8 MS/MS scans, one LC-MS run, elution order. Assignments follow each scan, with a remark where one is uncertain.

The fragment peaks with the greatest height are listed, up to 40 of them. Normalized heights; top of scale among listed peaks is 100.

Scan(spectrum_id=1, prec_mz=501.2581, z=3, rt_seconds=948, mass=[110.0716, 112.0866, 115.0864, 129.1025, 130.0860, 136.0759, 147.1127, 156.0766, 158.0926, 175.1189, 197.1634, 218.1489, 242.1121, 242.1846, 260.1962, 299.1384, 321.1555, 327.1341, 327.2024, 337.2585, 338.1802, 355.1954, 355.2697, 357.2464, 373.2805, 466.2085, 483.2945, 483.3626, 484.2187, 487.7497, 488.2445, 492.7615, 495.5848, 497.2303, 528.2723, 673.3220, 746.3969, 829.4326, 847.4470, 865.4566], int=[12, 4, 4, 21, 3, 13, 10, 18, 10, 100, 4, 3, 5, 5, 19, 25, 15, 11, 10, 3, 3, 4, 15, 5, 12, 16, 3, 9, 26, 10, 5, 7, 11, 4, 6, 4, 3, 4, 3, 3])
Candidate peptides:
1. RLEEHRYQSAGR	probable, 90%
Assigned peaks:
y1 175.1189
imm Y 136.0759
imm H 110.0716
parent-17(3+) 495.5848
y8(2+) 487.7497
y1-17 158.0926
b7(2+) 492.7615
b4 528.2723
imm R-17 112.0866
y11(2+) 673.3220

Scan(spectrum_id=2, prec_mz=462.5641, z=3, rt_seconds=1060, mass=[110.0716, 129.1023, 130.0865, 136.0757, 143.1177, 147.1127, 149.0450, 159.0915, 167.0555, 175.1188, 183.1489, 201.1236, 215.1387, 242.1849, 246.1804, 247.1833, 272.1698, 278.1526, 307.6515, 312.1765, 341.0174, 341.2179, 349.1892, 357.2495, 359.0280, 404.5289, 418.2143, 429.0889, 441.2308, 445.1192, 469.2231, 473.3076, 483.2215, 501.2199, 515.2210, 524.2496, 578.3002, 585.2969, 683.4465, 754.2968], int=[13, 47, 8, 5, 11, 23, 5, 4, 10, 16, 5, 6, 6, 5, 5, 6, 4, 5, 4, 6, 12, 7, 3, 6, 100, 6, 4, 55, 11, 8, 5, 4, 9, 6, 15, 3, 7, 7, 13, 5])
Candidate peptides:
1. RRGEDM(ox)MHPLK	possible, 45%
2. RRGEDMM(ox)HPLK	possible, 40%
Same sequence; the site is what is uncertain.
Assigned peaks for the first candidate:
y1-18 129.1023
y1 147.1127
b8(2+) 515.2210
imm H 110.0716
parent-64(3+) 441.2308
y1-17 130.0865
y3 357.2495
y2-18 242.1849
b5(2+) 307.6515

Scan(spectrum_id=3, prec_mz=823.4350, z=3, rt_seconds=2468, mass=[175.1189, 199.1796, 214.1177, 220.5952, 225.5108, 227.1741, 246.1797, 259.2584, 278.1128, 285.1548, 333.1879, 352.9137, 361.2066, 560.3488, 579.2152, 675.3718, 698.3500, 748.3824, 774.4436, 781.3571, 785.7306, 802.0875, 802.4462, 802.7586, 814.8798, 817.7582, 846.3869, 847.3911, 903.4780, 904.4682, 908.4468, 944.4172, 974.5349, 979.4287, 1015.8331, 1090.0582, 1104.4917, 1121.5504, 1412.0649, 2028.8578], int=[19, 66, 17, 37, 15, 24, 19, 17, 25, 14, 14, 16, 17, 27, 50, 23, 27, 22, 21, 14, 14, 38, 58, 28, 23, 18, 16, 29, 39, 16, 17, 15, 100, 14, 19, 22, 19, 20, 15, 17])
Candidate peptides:
1. IIGAKDHASIQM(ox)NVAEVDKVTGR	probable, 90%
Assigned peaks:
y9 974.5349
a2 199.1796
y8 903.4780
b13(2+) 698.3500
y5 560.3488
b2 227.1741
y6 675.3718
y7 774.4436
y21(2+) 1121.5504
y1 175.1189
parent-17(3+) 817.7582
y3 333.1879
internal-NVA 285.1548

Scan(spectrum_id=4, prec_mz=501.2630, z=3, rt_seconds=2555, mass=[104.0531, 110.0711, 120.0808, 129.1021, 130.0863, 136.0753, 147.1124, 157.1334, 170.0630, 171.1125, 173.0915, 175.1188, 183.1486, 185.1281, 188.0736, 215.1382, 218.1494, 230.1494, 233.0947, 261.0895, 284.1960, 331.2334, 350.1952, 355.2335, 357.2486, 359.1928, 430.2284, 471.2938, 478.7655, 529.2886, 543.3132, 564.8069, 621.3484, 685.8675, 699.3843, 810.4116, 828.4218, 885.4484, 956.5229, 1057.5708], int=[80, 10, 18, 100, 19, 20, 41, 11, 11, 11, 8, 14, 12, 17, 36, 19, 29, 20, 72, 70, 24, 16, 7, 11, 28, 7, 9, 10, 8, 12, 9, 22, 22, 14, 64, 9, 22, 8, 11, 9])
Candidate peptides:
1. MEIATKEPMNPIK	confident, 99%
Assigned peaks:
y1-18 129.1021
imm M 104.0531
a2 233.0947
b2 261.0895
y6 699.3843
y1 147.1124
y3 357.2486
y10(2+) 564.8069
y7 828.4218
y11(2+) 621.3484
internal-TK 230.1494
y1-17 130.0863
internal-IA 185.1281
y12(2+) 685.8675
y9(2+) 529.2886
y8 956.5229
internal-IA-28 157.1334
y4 471.2938
internal-ATKE 430.2284
y9 1057.5708
y7-18 810.4116
internal-AT 173.0915
y8(2+) 478.7655
internal-TKE 359.1928
y6(2+) 350.1952

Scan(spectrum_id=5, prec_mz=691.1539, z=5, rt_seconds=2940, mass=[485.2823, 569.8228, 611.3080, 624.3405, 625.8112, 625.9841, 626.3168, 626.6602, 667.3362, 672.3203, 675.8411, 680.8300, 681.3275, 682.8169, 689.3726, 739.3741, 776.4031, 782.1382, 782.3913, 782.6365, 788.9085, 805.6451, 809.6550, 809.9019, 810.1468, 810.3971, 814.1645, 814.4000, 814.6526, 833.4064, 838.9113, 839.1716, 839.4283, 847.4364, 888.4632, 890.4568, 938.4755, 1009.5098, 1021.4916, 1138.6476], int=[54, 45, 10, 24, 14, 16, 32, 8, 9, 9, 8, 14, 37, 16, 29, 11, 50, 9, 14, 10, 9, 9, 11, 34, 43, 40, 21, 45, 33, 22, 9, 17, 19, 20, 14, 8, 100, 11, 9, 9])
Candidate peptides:
1. VVQTDETARKPDHVPISSEDERNAIFQLEK	possible, 60%
2. something else	possible, 40%
Assigned peaks:
y16(2+) 938.4755
y16(3+) isotope 626.3168
y10(2+) 624.3405
y14(2+) 833.4064
y16(3+) 625.9841
b13(2+) 739.3741
b6 672.3203
b14(2+) 788.9085

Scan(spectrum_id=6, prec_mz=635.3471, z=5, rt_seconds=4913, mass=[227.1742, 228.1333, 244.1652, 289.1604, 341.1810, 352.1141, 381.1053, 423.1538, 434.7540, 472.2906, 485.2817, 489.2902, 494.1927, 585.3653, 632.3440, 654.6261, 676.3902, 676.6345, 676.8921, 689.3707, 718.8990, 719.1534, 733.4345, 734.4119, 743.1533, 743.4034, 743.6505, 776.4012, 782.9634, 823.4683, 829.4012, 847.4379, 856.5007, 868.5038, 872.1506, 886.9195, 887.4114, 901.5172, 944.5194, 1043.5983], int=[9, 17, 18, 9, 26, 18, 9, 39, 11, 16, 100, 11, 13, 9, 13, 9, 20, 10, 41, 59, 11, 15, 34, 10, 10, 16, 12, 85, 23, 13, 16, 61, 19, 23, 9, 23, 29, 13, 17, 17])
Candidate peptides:
1. DANGNSFATRLSNIFVIGKGNKPWISLPR	probable, 90%
Assigned peaks:
y12(2+) 676.8921
y13(2+) 733.4345
y14(2+) 782.9634
y7 868.5038
y15(2+) 856.5007
y4-17(2+) 228.1333
y4 472.2906
y7(2+) 434.7540
y13(3+) 489.2902
y5 585.3653

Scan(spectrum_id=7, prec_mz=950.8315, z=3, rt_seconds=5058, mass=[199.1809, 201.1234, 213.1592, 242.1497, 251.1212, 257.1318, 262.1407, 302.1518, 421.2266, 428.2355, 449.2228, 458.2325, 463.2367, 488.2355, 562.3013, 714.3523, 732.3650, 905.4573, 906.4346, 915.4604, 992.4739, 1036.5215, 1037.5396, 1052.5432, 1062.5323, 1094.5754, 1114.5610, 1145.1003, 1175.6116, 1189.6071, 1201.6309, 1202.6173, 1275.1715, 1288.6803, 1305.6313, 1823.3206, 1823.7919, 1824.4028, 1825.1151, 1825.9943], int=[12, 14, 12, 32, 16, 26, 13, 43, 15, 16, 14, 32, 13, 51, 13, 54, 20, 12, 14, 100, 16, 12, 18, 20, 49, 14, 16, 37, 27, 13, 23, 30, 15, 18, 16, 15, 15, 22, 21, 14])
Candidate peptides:
1. VAMFLTDSNNIKEVLLFPAMKPEDK	confident, 99%
Assigned peaks:
y8 915.4604
y4 488.2355
y9 1062.5323
b3 302.1518
y20(2+) 1145.1003
y8(2+) 458.2325
y10 1175.6116
y21(2+) 1201.6309
b13(2+) 732.3650
b19(2+) 1052.5432
y11 1288.6803
internal-PAMK 428.2355
y22(2+) 1275.1715
a4 421.2266
y19(2+) 1094.5754
b4 449.2228
internal-AMFL 463.2367
b5 562.3013
y2 262.1407
internal-VL 213.1592

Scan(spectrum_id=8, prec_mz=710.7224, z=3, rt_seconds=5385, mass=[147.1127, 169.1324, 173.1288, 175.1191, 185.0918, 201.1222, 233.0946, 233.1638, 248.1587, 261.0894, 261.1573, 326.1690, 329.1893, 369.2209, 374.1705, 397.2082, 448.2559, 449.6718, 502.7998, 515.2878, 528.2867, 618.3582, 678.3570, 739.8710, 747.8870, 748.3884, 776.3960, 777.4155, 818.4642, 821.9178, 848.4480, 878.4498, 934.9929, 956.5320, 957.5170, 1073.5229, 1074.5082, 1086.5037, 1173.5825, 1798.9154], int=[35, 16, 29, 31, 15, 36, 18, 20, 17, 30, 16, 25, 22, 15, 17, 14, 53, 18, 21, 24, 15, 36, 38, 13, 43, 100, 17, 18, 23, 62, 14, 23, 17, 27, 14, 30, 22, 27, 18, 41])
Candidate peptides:
1. KIPCDVTEAEIISLGLPFGK	probable, 90%
Assigned peaks:
b14-17(2+) 748.3884
y4 448.2559
b14-18(2+) 747.8870
y6 618.3582
y1 147.1127
b10 1086.5037
y8 818.4642
b15-18(2+) 776.3960

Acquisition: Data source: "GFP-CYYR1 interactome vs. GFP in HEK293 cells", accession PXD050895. Organism of origin: Homo sapiens. Sample details: strain: HEK293; material: cell lysate; extract: GFP-Trap affinity pull-down. Digestion protease: trypsin. Instrument: Q Exactive HF-X; fragmentation: HCD.